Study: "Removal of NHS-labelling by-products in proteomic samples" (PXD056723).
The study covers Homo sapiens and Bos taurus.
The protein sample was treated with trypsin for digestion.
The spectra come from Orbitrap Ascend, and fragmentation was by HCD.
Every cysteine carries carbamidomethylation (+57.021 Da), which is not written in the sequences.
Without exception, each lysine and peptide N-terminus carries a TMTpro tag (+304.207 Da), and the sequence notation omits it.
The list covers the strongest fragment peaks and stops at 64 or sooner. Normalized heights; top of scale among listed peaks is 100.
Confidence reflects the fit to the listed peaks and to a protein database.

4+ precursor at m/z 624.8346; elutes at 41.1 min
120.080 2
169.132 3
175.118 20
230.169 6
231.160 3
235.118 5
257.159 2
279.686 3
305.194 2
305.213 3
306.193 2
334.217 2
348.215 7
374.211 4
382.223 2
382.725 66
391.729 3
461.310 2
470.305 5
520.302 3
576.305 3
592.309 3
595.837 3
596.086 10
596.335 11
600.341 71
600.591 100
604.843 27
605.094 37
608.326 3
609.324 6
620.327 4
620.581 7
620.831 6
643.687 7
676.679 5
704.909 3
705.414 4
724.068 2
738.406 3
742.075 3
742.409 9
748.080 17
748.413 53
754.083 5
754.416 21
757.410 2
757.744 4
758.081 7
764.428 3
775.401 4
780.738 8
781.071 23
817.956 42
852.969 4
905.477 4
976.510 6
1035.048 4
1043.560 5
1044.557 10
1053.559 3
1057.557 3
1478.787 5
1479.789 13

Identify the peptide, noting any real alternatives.
RPHS(+79.97)PEKAFSSNPVVR
Chance of being right: 99%

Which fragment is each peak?
imm F 120.080, y1 175.118, b1²⁺ 231.160, y2-NH3 257.159, b2²⁺ 279.686, cleaved tag 305.213, b3²⁺ 348.215, b4-H3PO4²⁺ 382.725, b1 461.310, y4 470.305, prec-H3PO4⁴⁺ 600.341, prec-H3PO4⁴⁺ iso1 600.591, b10³⁺ 609.324, prec-H2O⁴⁺ 620.327, prec-NH3⁴⁺ 620.581, prec-NH3⁴⁺ iso1 620.831, y10²⁺ 704.909, y10²⁺ iso1 705.414, y12²⁺ 817.956, y8 905.477, y9 976.510

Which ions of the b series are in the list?
b1, b2, b3 and b10.

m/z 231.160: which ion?
The identity of the m/z 231.160 peak is b1²⁺: the first residue (R), charge 2+.

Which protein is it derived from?
Nuclear cap-binding protein subunit 3 (NCBP3, Q53F19, Homo sapiens), residues 497 to 512.